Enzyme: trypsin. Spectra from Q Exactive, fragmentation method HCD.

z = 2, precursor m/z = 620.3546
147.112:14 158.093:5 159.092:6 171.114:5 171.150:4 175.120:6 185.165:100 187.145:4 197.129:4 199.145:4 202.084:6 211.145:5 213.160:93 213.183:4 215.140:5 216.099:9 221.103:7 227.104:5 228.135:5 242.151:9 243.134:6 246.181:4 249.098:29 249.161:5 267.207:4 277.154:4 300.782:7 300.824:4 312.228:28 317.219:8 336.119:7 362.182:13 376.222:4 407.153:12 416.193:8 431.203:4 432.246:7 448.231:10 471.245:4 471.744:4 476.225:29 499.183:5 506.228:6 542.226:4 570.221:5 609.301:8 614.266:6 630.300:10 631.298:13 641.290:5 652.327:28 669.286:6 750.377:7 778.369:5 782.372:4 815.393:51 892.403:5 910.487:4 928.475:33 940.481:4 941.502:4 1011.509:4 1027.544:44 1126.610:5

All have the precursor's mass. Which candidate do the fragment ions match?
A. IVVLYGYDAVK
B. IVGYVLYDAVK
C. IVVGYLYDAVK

The answer is A. Matched b and y ion counts: 11 for A, 7 for B and 9 for C.

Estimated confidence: high
Peak labels: 147.112 [y1]; 171.114 [int(AV)]; 171.150 [int(VV-CO)]; 185.165 [a2]; 199.145 [int(VV)]; 213.160 [b2]; 246.181 [y2]; 249.161 [int(LY-CO)]; 277.154 [int(LY)]; 312.228 [b3]; 317.219 [y3]; 336.119 [int(GYD)]; 376.222 [int(VLY)]; 407.153 [int(GYDA)]; 432.246 [y4]; 499.183 [int(YGYD)]; 652.327 [y6]; 815.393 [y7]; 928.475 [y8]; 1027.544 [y9]; 1126.610 [y10]